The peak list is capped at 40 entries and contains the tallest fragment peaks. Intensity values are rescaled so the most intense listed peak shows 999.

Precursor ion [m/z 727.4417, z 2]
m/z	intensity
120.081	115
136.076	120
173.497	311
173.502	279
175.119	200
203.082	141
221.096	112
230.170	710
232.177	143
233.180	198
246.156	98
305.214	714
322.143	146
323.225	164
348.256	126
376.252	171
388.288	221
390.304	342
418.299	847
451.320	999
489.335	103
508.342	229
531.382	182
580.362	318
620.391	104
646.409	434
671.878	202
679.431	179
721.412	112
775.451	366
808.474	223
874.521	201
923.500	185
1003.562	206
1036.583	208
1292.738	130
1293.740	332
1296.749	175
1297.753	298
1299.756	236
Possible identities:
* [TMTpro]-ILDEVEK[TMTpro] | secure
Elemental formula: C53[13C]14H114N10[15N]4O20
Monoisotopic mass: 1452.8685 Da
Precursor error: +0.2 ppm
Share of listed intensity explained: 51%
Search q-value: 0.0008
Order not shown by the fragments: none
Peaks accounted for: tag ion at 305.21, a1 at 390.30, b1 at 418.30, y1 at 451.32, b2 at 531.38, y2 at 580.36, b3 at 646.41, y3 at 679.43, b4 at 775.45, y4 at 808.47, b5 at 874.52, y5 at 923.50, b6 at 1003.56, y6 at 1036.58

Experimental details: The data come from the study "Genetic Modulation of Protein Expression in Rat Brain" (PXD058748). The sample was prepared from Rattus norvegicus. Sample details: material: whole brain. The digestion used trypsin. How were the spectra acquired? On Orbitrap Fusion, using HCD.